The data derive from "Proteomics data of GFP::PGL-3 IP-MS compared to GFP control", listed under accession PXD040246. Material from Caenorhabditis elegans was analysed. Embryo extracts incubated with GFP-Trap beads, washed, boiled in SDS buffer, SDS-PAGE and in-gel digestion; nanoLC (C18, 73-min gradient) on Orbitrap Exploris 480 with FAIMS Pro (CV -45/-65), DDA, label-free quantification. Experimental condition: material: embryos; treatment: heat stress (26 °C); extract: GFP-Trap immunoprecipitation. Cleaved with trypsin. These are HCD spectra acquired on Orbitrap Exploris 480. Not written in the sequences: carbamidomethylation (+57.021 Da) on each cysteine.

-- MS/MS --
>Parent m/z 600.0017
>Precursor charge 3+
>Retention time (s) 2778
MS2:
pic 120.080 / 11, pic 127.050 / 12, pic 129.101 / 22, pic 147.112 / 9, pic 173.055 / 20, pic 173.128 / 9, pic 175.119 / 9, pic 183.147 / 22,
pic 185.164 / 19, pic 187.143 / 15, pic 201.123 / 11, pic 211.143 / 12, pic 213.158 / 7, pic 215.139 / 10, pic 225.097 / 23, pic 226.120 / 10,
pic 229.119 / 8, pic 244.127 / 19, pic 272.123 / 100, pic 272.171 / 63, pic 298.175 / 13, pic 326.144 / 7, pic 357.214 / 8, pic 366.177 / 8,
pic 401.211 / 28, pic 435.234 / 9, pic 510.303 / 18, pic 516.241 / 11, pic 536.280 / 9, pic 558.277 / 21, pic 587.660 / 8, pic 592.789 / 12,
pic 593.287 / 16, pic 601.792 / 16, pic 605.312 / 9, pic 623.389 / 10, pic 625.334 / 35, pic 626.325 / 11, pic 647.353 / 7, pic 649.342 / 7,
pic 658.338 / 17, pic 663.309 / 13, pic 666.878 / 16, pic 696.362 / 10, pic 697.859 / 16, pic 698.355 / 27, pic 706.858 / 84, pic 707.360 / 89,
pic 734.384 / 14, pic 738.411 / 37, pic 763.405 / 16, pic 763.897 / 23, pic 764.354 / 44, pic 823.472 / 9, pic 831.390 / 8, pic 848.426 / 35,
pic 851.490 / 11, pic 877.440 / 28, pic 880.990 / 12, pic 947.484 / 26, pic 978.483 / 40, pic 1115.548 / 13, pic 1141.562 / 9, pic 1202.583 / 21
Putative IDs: {"DIKPGNLLVNSNCILK": 0.99}
Formula: C78H136N22O24S
Calculated mass: 1796.9819 Da
Precursor error: +0.8 ppm
Share of listed intensity explained: 19%
Protein: Serine/threonine kinase NLK (lit-1, Q9U9Y8)
Measured neutral mass: 1796.983 Da
Residues whose order the peaks leave open: D1-I2, P4-N6, N12-C13
Peak identities: 147.112 [y1]; 187.143 [y3++]; 647.353 [y5]; 734.384 [y6]; 848.426 [y7]; 947.484 [y8]; 229.119 [b2]; 357.214 [b3]; 625.334 [b6]; 738.411 [b7]; 851.490 [b8]; 129.101 [y1-H2O]; 831.390 [y7-NH3]; 201.123 [a2]